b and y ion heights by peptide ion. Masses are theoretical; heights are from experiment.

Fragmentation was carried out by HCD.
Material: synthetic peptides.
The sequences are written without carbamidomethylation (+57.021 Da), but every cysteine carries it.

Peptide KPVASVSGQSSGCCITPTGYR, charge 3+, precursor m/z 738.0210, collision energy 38
175.12 = 48 <y1>
226.15 = 7 <b2>
242.15 = 5 <b5²⁺>
297.16 = 12 <y5²⁺>
325.22 = 16 <b3>
338.18 = 6 <y2>
395.20 = 16 <y3>
396.26 = 12 <b4>
483.29 = 8 <b5>
496.25 = 18 <y4>
582.36 = 21 <b6>
593.30 = 100 <y5>
669.39 = 12 <b7>
694.35 = 75 <y6>
726.41 = 8 <b8>
807.44 = 37 <y7>
854.47 = 14 <b9>
967.47 = 29 <y8>
1085.56 = 8 <b12>
1184.52 = 7 <y10>
1271.55 = 9 <y11>

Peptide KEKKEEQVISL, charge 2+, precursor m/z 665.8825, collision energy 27
132.10 = 2 <y1>
219.13 = 19 <y2>
258.14 = 3 <b2>
332.22 = 6 <y3>
386.24 = 2 <b3>
450.74 = 4 <b7²⁺>
500.28 = 41 <b8²⁺>
556.82 = 100 <b9²⁺>
600.34 = 36 <b10²⁺>
601.83 = 2 <y10²⁺>
643.38 = 2 <b5>
772.42 = 2 <b6>
900.48 = 7 <b7>
945.53 = 4 <y8>
999.55 = 22 <b8>
1073.62 = 5 <y9>
1112.63 = 17 <b9>
1202.66 = 3 <y10>

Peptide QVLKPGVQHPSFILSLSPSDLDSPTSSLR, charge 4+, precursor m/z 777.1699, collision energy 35
175.12 = 21 <y1>
228.13 = 46 <b2>
288.20 = 4 <y2>
330.69 = 16 <y6²⁺>
341.22 = 22 <b3>
374.20 = 3 <y7²⁺>
375.24 = 8 <y3>
462.27 = 16 <y4>
469.31 = 3 <b4>
563.31 = 18 <y5>
586.33 = 6 <b11²⁺>
637.81 = 30 <y12²⁺>
659.87 = 17 <b12²⁺>
660.37 = 100 <y6>
681.33 = 4 <y13²⁺>
716.41 = 32 <b13²⁺>
747.40 = 95 <y7>
772.95 = 16 <b14²⁺>
816.47 = 12 <b15²⁺>
862.43 = 84 <y8>
916.53 = 9 <b17²⁺>
975.51 = 22 <y9>
987.57 = 11 <b9>
1090.54 = 20 <y10>
1177.57 = 22 <y11>
1274.62 = 28 <y12>

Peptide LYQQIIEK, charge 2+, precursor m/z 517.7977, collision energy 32
147.11 = 18 <y1>
251.67 = 1 <y4²⁺>
276.16 = 24 <y2>
277.15 = 29 <b2>
379.72 = 4 <y6²⁺>
389.24 = 30 <y3>
405.21 = 6 <b3>
461.26 = 13 <y7²⁺>
502.32 = 22 <y4>
533.27 = 12 <b4>
630.38 = 34 <y5>
646.36 = 7 <b5>
758.44 = 100 <y6>
759.44 = 25 <b6>
921.50 = 50 <y7>

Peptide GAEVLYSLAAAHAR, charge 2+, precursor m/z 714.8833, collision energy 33
129.07 = 25 <b2>
175.12 = 17 <y1>
246.16 = 5 <y2>
258.11 = 61 <b3>
355.21 = 1 <y7²⁺>
357.18 = 41 <b4>
383.21 = 10 <y3>
398.72 = 3 <y8²⁺>
454.25 = 15 <y4>
470.26 = 17 <b5>
480.26 = 5 <y9²⁺>
525.29 = 24 <y5>
536.80 = 6 <y10²⁺>
586.33 = 4 <y11²⁺>
596.33 = 43 <y6>
633.32 = 4 <b6>
650.85 = 1 <y12²⁺>
686.37 = 1 <y13²⁺>
709.41 = 27 <y7>
720.36 = 2 <b7>
796.44 = 74 <y8>
833.44 = 1 <b8>
959.51 = 100 <y9>
1072.59 = 39 <y10>
1171.66 = 6 <y11>
1300.70 = 2 <y12>

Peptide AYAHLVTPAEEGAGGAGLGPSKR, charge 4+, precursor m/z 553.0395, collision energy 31
175.12 = 14 <y1>
235.11 = 3 <b2>
272.66 = 3 <y5²⁺>
306.14 = 3 <b3>
324.19 = 5 <y11³⁺>
343.19 = 4 <y12³⁺>
357.72 = 10 <y7²⁺>
378.71 = 5 <b7²⁺>
393.24 = 5 <y8²⁺>
421.75 = 15 <y9²⁺>
427.23 = 14 <b8²⁺>
443.20 = 10 <b4>
450.26 = 55 <y10²⁺>
462.75 = 7 <b9²⁺>
485.25 = 44 <y16³⁺>
485.78 = 27 <y11²⁺>
487.30 = 15 <y4>
514.29 = 100 <y12²⁺>
518.93 = 4 <y17³⁺>
527.27 = 13 <b10²⁺>
544.32 = 38 <y5>
556.29 = 18 <b5>
578.81 = 53 <y13²⁺>
643.33 = 42 <y14²⁺>
655.36 = 27 <b6>
678.85 = 18 <y15²⁺>
713.37 = 8 <y22³⁺>
714.43 = 22 <y7>
727.37 = 22 <y16²⁺>
756.40 = 44 <b7>
785.46 = 5 <y8>
842.48 = 5 <y9>
899.51 = 7 <y10>
924.49 = 16 <b9>
1027.56 = 4 <y12>
1053.54 = 8 <b10>

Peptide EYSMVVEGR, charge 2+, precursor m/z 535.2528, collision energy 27
175.12 = 2 <y1>
232.14 = 20 <y2>
280.16 = 2 <y5²⁺>
293.11 = 13 <b2>
345.68 = 4 <y6²⁺>
361.18 = 35 <y3>
380.15 = 8 <b3>
389.20 = 2 <y7²⁺>
460.25 = 100 <y4>
470.73 = 1 <y8²⁺>
511.19 = 1 <b4>
559.32 = 75 <y5>
610.25 = 1 <b5>
690.36 = 23 <y6>
709.32 = 1 <b6>
777.39 = 66 <y7>
940.46 = 2 <y8>

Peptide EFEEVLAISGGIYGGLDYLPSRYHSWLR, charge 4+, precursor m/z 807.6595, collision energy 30
175.12 = 21 <y1>
277.12 = 11 <b2>
288.20 = 4 <y2>
401.21 = 2 <y9³⁺>
406.16 = 9 <b3>
535.20 = 6 <b4>
601.31 = 16 <y9²⁺>
634.27 = 8 <b5>
657.86 = 7 <y10²⁺>
661.67 = 4 <y16³⁺>
739.39 = 44 <y11²⁺>
747.36 = 8 <b6>
766.39 = 4 <y20³⁺>
796.90 = 18 <y12²⁺>
818.39 = 15 <b7>
853.44 = 9 <y13²⁺>
861.44 = 6 <y6>
881.95 = 22 <y14²⁺>
910.47 = 93 <y15²⁺>
931.48 = 9 <b8>
941.49 = 3 <y25³⁺>
992.00 = 100 <y16²⁺>
1017.54 = 3 <y7>
1018.51 = 3 <b27³⁺>
1018.51 = 3 <b9>
1033.53 = 9 <y27³⁺>
1048.54 = 11 <y17²⁺>
1075.53 = 3 <b10>
1077.05 = 19 <y18²⁺>
1104.57 = 8 <y8>
1105.56 = 23 <y19²⁺>
1132.55 = 5 <b11>
1149.08 = 48 <y20²⁺>
1201.62 = 3 <y9>
1205.62 = 6 <y21²⁺>
1241.14 = 3 <y22²⁺>

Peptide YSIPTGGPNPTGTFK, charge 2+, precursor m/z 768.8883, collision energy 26
147.11 = 1 <y1>
251.10 = 7 <b2>
294.18 = 1 <y2>
364.19 = 1 <b3>
395.23 = 1 <y3>
431.23 = 1 <y8²⁺>
452.25 = 1 <y4>
461.24 = 1 <b4>
488.25 = 1 <y10²⁺>
538.77 = 1 <y11²⁺>
553.30 = 1 <y5>
562.29 = 1 <b5>
587.30 = 100 <y12²⁺>
619.31 = 1 <b6>
643.84 = 12 <y13²⁺>
650.35 = 4 <y6>
676.33 = 1 <b7>
861.45 = 4 <y8>
887.43 = 1 <b9>
918.47 = 4 <y9>
975.49 = 8 <y10>
1076.54 = 4 <y11>
1173.59 = 36 <y12>
1243.60 = 1 <b13>
1286.67 = 1 <y13>
1373.71 = 1 <y14>
1390.66 = 1 <b14>

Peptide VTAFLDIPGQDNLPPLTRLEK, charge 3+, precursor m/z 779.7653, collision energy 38
147.11 = 5 <y1>
201.12 = 23 <b2>
272.16 = 5 <b3>
419.23 = 5 <b4>
428.77 = 6 <y7²⁺>
477.29 = 13 <y8²⁺>
545.34 = 3 <y4>
646.39 = 6 <y5>
647.34 = 4 <b6>
759.47 = 2 <y6>
789.44 = 22 <y14²⁺>
845.98 = 3 <y15²⁺>
856.53 = 25 <y7>
953.58 = 100 <y8>
1066.66 = 7 <y9>
1180.70 = 12 <y10>
1295.73 = 7 <y11>
1480.81 = 3 <y13>
1577.86 = 17 <y14>

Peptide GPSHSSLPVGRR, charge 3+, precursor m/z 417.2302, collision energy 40
155.08 = 41 <b2>
175.12 = 100 <y1>
292.68 = 24 <y5²⁺>
388.24 = 11 <y3>
436.26 = 47 <y8²⁺>
504.79 = 14 <y9²⁺>
548.30 = 32 <y10²⁺>
584.36 = 23 <y5>